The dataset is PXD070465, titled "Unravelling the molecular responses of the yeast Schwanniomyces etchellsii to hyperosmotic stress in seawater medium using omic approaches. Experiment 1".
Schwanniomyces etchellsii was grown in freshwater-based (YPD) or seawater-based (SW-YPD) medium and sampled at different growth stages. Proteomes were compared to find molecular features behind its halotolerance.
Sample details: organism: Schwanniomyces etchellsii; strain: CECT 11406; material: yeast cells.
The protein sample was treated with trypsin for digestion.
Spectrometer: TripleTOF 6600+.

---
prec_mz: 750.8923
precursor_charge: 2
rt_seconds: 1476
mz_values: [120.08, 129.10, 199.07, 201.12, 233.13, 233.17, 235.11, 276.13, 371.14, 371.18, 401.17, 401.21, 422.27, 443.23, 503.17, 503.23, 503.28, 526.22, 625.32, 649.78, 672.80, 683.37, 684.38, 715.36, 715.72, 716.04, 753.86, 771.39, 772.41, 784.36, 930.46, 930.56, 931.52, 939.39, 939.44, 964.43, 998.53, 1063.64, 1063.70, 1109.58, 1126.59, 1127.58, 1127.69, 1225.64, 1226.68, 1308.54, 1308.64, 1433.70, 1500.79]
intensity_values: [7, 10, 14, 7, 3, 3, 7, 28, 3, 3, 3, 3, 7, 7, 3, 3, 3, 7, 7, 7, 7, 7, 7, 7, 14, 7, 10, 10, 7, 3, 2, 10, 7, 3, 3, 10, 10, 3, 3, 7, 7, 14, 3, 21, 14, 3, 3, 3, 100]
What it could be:
1) FQVQNLSFDFKK | 0.90
Calculated mass: 1499.7773 Da | Error: -4.8 ppm | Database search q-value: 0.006 | Measured neutral mass: 1499.770 Da
Marked peaks: {"y(1)-H2O": 129.10, "b(2)": 276.13, "y(3)": 422.27, "y(5)": 684.38, "y(8)": 998.53, "y(9)-NH3": 1109.58, "y(9)": 1126.59, "y(10)": 1225.64, "p": 1500.79}